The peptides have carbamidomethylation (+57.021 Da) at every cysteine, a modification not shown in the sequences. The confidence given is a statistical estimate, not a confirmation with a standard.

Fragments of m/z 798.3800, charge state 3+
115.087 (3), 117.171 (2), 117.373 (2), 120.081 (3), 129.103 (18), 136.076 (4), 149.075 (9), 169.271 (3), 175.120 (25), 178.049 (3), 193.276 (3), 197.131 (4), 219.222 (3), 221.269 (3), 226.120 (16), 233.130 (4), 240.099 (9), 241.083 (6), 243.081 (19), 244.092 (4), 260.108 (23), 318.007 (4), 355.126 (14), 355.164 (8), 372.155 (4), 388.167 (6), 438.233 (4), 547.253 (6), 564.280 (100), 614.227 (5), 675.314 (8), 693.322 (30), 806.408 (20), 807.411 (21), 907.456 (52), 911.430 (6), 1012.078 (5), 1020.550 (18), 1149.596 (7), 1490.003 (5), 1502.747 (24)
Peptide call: MQQENMKPQEQLTLEPYER at M+1, moderate, 65% or MQQEN(deam)MKPQEQLTLEPYER, very low, 15% or MQQENMKPQEQ(deam)LTLEPYER, very low, 5%
From protein: rRNA 2'-O-methyltransferase fibrillarin (FBL, P22087)
Residues: 286-304
Protein's organism: Homo sapiens
Observed mass: 2392.118 Da (M+1 peak)
Fragment annotation under the best match: 136.08: immonium Y | 175.12: y1 | 226.12: internal PQ | 243.08: b2-NH3 | 244.09: internal EN | 260.11: b2 | 355.16: internal PQE | 372.16: internal QEN | 388.17: b3 | 547.25: y4-NH3 | 564.28: y4 | 614.23: b5-NH3 | 675.31: y5-H2O | 693.32: y5 | 806.41: y6 | 807.41: y13-NH3 2+ | 907.46: y7 | 1020.55: y8 | 1502.75: y12

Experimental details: Sample from Homo sapiens. Proteins were proteolysed with trypsin. Fragment ions were generated by HCD.